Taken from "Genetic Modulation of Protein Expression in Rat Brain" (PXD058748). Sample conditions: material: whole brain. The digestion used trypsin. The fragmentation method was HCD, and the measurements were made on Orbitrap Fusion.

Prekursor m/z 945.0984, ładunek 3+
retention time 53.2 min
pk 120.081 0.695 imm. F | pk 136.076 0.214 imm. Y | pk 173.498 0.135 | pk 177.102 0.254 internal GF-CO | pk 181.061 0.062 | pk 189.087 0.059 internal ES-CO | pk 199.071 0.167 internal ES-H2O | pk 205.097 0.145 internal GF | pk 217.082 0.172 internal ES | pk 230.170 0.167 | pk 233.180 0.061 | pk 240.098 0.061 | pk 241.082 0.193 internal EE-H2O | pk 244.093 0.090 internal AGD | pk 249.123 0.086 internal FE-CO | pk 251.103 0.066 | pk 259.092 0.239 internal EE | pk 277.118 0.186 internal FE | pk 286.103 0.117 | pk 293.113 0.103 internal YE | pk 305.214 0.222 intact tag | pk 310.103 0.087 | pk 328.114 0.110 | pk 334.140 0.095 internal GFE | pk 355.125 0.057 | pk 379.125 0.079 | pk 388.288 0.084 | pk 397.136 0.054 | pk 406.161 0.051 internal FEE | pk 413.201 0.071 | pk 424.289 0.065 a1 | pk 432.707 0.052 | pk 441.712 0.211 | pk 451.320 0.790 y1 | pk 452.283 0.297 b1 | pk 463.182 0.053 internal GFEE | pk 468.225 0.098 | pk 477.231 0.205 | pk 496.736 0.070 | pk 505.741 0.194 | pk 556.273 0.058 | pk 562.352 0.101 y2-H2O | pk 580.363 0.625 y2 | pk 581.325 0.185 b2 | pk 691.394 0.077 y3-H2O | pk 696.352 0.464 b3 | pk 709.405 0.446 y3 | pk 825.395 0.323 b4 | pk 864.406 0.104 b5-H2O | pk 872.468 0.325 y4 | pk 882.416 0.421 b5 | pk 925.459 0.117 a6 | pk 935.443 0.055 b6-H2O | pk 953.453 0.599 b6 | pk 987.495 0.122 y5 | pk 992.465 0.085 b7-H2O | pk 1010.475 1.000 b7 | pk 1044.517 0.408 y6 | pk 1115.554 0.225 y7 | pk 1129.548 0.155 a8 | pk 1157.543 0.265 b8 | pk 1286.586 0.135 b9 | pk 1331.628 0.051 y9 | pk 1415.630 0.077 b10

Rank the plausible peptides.
[TMTpro]-FEDEGAGFEESSEAGDYEEK[TMTpro] [secure]

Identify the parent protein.
Microtubule-associated protein 1B (Map1b, P15205), residues 919 to 938.

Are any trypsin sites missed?
No missed sites.

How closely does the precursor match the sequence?
The mass error is -0.5 ppm, as the calculated m/z is 945.0988.